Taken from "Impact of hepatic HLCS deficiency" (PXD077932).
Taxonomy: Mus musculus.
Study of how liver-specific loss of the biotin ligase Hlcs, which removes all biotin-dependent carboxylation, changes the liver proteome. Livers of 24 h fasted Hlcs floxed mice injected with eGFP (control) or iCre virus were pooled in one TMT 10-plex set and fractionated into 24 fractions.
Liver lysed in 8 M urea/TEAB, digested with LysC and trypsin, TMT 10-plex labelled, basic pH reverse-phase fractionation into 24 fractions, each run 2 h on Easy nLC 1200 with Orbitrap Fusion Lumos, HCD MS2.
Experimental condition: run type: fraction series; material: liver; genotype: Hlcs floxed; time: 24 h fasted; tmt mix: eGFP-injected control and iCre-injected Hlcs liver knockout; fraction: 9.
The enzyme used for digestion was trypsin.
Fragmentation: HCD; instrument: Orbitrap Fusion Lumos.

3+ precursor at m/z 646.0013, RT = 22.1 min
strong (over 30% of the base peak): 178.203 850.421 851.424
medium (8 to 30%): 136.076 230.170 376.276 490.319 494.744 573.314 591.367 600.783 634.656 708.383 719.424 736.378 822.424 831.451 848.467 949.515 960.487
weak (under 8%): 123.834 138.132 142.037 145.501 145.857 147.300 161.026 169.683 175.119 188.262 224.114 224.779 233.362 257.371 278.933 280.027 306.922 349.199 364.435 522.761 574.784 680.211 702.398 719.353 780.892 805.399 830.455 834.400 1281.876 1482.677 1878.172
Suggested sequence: RGYPVYNHTEQTNK[+229.1629]
Assignment confidence: 0.99
Runners-up: n/a
Modifications: a TMT 6/10/11-plex tag on K14
Elemental formula: C82[13C]4H131N24[15N]O26
Calculated monoisotopic mass: 1934.9802 Da
Share of listed intensity explained: 51%
Bonds covered: 9 of 13
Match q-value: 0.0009
Protein: Glycine N-acyltransferase-like protein (Gm4952, Q5FW57)
Location: 257-270
Protein's organism: Mus musculus
Residues the ladder does not order: R1-V5
Labelled peaks: Imm-Y at 136.076; whole tag at 230.170; a3 at 349.199; y1 at 376.276; y2 at 490.319; b5 at 573.314; y3 at 591.367; y4-NH3 at 702.398; a6 at 708.383; b6-NH3 at 719.353; y4 at 719.424; b6 at 736.378; a7 at 822.424; y5-H2O at 830.455; y5 at 848.467; b7 at 850.421; b7 isotope at 851.424; y6 at 949.515